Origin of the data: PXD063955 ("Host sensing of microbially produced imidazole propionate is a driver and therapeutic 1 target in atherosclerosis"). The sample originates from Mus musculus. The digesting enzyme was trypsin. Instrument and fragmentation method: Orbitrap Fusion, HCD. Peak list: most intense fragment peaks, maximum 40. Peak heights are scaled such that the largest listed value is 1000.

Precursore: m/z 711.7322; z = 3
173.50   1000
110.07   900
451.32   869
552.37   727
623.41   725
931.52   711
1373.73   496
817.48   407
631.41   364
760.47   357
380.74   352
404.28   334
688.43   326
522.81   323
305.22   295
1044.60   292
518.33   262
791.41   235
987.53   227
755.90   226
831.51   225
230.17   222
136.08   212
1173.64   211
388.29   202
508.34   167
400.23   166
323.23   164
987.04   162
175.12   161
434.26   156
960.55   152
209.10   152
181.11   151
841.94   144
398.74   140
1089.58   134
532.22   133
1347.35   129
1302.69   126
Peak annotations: 451.32 -> y(1); 552.37 -> y(2); 623.41 -> y(3); 760.47 -> y(4); 380.74 -> y(4)++; 831.51 -> y(5); 960.55 -> y(6); 1089.58 -> y(7); 404.28 -> b(1); 518.33 -> b(2); 631.41 -> b(3); 688.43 -> b(4); 817.48 -> b(5); 931.52 -> b(6); 1044.60 -> b(7); 1173.64 -> b(8); 1302.69 -> b(9); 1373.73 -> b(10); 755.90 -> b(11)++; 791.41 -> b(12)++; 841.94 -> b(13)++; 181.11 -> internal-AH-CO; 209.10 -> internal-AH; 110.07 -> immonium H; 305.22 -> intact tag
Proposed sequence: [+304.2071]-VNLGENIEEAHATK[+304.2071] 0.99
Modified residues: a TMTpro tag on the N-terminus and a TMTpro tag on K14
Elemental formula: C80[13C]14H155N21[15N]4O30
Monoisotopic mass: 2132.1723 Da
Bonds covered: 13 of 13
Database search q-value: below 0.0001
Species: Mus musculus
Precursor neutral mass: 2132.175 Da
Residues the ladder does not order: none